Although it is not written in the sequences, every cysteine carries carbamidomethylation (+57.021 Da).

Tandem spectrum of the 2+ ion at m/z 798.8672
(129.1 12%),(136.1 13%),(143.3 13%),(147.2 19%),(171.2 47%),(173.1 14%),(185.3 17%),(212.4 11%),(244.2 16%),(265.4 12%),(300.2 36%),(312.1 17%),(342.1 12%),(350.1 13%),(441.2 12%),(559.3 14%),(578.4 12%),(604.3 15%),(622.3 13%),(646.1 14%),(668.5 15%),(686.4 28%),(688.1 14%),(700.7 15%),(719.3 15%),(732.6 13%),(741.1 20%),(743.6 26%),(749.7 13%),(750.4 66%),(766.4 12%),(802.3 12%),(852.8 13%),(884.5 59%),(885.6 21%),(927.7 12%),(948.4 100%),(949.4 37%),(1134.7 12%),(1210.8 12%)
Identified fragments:
129.1 → y1-H2O
136.1 → imm(Y)
143.3 → a2
147.2 → y1
171.2 → b2
300.2 → b3
750.4 → y6
948.4 → y8
949.4 → y8 isotope
Putative IDs:
- GLEYWPTPM(ox)EETK (99%)
Modifications: oxidation on M9 | Molecular formula: C72H105N15O24S | Calculated monoisotopic mass: 1595.7178 Da | Mass error: +1.3 ppm | Matched intensity: 40% | Bonds covered: 5 of 12 | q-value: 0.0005 | Measured neutral mass: 1595.720 Da

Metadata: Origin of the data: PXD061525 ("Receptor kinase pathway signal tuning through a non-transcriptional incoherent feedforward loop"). Sample from Arabidopsis thaliana. The peptides result from digestion with trypsin. MS used: Orbitrap Fusion. The fragment scans are low resolution (about ±0.5 m/z).